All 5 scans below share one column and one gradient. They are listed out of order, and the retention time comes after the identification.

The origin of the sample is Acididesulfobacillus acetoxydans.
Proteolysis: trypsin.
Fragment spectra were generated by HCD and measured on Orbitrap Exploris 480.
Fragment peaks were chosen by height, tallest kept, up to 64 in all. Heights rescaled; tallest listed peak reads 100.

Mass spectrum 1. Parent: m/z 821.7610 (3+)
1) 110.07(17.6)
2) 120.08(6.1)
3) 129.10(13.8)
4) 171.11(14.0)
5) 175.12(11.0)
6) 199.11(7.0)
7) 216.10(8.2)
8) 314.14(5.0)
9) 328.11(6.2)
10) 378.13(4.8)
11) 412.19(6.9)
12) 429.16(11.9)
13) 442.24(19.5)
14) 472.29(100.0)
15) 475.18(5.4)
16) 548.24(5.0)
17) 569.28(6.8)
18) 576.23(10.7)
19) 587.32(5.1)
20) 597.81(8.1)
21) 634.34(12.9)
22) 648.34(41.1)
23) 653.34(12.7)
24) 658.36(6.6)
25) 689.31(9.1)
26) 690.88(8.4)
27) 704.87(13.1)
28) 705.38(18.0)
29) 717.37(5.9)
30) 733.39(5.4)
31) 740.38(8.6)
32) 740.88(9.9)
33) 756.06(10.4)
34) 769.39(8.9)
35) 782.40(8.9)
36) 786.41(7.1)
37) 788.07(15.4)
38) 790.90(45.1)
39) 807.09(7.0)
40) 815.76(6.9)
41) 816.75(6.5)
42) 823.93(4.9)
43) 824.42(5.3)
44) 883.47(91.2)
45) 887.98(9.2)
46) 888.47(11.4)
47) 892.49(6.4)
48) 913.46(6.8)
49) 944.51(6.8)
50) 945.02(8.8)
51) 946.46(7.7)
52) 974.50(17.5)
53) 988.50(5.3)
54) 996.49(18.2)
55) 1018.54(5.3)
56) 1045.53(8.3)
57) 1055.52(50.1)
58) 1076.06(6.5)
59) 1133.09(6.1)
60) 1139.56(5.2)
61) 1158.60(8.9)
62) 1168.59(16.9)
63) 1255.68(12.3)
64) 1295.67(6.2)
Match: TPDDFIKEVLHIGDPQADPTVR
Confidence: 99%
Fragment ions:
110.07 H immonium
120.08 F immonium
171.11 a2
175.12 y1
199.11 b2
314.14 b3
328.11 int PDD
378.13 int DDF
412.19 int DPQA
429.16 b4
442.24 y8++
472.29 y4
475.18 int PDDF
576.23 b5
587.32 y5
648.34 b11++
653.34 y12++
658.36 y6
689.31 b6
704.87 b12++
733.39 b13++
769.39 y7-NH3
782.40 b14-NH3++
786.41 y7
790.90 b14++
815.76 precursor-H2O+++
823.93 y15++
883.47 y8
887.98 y16++
888.47 y16++ 13C
944.51 y17++
946.46 b8
996.49 b18++
1045.53 b9
1055.52 y10
1133.09 y20++
1158.60 b10
1168.59 y11
1295.67 b11
Recorded at 40.9 min

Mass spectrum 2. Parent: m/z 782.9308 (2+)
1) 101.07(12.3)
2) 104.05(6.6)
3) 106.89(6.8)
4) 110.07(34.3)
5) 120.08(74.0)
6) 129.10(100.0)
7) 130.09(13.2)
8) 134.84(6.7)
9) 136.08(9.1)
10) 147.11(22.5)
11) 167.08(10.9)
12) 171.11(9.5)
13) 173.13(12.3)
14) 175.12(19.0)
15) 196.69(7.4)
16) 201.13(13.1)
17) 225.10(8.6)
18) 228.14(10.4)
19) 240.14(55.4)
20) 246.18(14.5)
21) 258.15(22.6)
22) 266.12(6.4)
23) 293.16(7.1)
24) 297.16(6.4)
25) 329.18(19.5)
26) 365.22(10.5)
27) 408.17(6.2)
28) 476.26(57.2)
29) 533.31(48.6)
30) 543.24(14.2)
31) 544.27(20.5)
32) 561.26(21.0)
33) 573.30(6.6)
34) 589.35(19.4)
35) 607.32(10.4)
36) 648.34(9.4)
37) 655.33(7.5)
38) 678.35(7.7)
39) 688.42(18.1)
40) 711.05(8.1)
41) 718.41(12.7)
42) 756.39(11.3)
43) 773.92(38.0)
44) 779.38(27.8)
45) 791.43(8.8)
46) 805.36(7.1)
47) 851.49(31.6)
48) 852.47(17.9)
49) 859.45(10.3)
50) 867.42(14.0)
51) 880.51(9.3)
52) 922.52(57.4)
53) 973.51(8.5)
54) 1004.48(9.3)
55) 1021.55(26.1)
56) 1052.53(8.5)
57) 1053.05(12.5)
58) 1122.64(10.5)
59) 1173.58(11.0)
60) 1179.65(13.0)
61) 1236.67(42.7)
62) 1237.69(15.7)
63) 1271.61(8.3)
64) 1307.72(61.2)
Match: EKAGGTVAYVIPGFR
Confidence: 99%
Fragment ions:
120.08 F immonium
136.08 Y immonium
171.11 int VA
173.13 int TV-CO
175.12 y1
201.13 int TV
240.14 b2-H2O
258.15 b2
329.18 b3
476.26 y4
544.27 b6
589.35 y5
688.42 y6
718.41 y14++
773.92 precursor-H2O++
851.49 y7
859.45 b9-H2O
922.52 y8
1122.64 y10
1179.65 y11
1236.67 y12
1307.72 y13
Apparently also in the isolation window: EKSTDPGSKDKGGELGFFTQNQMDPAFAK [z=4] - y1 147.11, y3 365.22, y5 533.31, b5 561.26, y6 648.34, y7 779.38, b11 1173.58
Recorded at 26.3 min

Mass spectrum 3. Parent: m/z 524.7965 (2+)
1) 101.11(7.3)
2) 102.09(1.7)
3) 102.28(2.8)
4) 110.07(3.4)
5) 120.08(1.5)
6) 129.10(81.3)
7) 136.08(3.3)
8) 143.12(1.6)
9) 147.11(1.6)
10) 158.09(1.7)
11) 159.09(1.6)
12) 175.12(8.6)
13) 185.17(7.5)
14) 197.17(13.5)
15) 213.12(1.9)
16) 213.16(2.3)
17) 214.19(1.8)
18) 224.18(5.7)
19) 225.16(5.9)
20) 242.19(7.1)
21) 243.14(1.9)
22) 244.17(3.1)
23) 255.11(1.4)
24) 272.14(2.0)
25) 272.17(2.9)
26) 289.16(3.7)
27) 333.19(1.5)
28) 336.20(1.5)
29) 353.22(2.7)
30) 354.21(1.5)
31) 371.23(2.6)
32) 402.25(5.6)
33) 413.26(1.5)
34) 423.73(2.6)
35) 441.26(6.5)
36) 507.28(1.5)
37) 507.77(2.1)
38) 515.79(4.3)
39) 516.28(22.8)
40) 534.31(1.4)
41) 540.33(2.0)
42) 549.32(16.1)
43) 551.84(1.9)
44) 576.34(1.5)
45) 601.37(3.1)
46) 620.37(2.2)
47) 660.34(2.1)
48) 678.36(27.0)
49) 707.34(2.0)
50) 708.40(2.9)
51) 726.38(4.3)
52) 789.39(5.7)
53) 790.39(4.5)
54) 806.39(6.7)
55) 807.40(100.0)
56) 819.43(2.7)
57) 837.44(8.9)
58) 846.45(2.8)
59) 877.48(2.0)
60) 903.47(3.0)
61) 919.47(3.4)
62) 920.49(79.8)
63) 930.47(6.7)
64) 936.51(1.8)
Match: KLEEFLNR
Confidence: 99%
Fragment ions:
101.11 a1
120.08 F immonium
158.09 y1-NH3
175.12 y1
214.19 a2
224.18 b2-H2O
225.16 b2-NH3
242.19 b2
243.14 int LE
272.14 y2-NH3
289.16 y2
353.22 b3-H2O
354.21 b3-NH3
371.23 b3
402.25 y3
515.79 precursor-H2O++
516.28 precursor-NH3++
549.32 y4
678.36 y5
789.39 y6-H2O
807.40 y6
903.47 y7-NH3
920.49 y7
Recorded at 16.6 min

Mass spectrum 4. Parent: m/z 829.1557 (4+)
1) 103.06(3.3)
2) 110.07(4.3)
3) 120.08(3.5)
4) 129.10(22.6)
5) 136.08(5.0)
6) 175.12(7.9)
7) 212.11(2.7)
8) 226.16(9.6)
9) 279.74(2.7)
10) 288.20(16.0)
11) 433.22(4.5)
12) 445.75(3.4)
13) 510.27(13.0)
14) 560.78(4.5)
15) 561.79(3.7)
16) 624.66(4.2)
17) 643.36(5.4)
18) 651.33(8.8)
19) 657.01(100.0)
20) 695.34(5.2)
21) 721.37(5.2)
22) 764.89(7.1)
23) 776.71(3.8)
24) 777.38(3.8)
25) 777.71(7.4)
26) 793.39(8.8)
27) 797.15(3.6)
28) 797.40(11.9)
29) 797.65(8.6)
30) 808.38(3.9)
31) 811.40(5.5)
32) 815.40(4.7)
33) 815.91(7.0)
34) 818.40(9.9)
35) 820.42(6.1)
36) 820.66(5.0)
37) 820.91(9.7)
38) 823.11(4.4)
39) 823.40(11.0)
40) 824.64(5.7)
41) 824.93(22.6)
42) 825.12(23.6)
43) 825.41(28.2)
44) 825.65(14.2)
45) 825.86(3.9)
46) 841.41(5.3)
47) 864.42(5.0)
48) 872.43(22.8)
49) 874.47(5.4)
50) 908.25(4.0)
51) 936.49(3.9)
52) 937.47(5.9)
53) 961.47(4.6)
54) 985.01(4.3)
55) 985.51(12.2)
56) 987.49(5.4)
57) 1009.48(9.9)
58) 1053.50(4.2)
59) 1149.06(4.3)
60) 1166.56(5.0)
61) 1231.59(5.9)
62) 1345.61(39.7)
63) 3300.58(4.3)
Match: EFRPLSQEQDDPKNTSGHLDEMVRSELR
Confidence: 99%
Fragment ions:
110.07 H immonium
120.08 F immonium
175.12 y1
226.16 int PK
288.20 y2
433.22 b3
445.75 y7++
510.27 y8++
624.66 y16+++
643.36 b5
657.01 y17+++
695.34 y18+++
721.37 y12++
764.89 y13++
815.40 y14++
815.91 y14++ 13C
872.43 y15++
936.49 y16++
985.01 y17++
987.49 b8
1009.48 b26+++
1345.61 b11
Recorded at 25.2 min

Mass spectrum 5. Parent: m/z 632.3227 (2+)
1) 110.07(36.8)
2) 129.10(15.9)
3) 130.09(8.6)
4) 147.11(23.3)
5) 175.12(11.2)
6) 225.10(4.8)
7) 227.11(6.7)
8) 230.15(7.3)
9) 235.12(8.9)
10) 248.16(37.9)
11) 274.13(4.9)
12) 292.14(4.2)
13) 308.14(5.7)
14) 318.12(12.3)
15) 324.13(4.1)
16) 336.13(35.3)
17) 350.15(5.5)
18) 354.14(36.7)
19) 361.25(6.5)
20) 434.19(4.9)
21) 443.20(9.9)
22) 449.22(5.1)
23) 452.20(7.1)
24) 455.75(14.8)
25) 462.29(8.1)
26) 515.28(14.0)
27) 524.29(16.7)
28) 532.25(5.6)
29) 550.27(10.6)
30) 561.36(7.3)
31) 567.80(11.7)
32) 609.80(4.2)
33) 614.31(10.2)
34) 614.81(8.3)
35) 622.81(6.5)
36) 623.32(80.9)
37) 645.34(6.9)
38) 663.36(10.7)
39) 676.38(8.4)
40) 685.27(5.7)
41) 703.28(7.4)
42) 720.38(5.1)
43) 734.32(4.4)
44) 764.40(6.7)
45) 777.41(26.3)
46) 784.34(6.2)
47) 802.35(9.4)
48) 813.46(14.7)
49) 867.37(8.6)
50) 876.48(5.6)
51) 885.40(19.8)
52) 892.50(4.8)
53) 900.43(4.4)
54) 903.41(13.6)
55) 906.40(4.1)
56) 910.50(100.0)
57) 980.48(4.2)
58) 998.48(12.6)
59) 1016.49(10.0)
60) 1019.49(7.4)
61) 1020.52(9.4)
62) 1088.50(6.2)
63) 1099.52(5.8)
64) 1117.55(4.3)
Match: ESHPHDVTITK
Confidence: 99%
Fragment ions:
110.07 H immonium
129.10 y1-H2O
130.09 y1-NH3
147.11 y1
225.10 int SH
230.15 y2-H2O
235.12 int HP
248.16 y2
336.13 b3-H2O
350.15 int PHD
354.14 b3
361.25 y3
443.20 b8-H2O++
449.22 int PHDV
452.20 b8++
455.75 y8++
462.29 y4
515.28 y9-H2O++
524.29 y9++
550.27 b10-H2O++
561.36 y5
567.80 y10++
623.32 precursor-H2O++
676.38 y6
685.27 b6-H2O
703.28 b6
784.34 b7-H2O
802.35 b7
813.46 y7
885.40 b8-H2O
892.50 y8-H2O
903.41 b8
910.50 y8
998.48 b9-H2O
1016.49 b9
1099.52 b10-H2O
Recorded at 5.4 min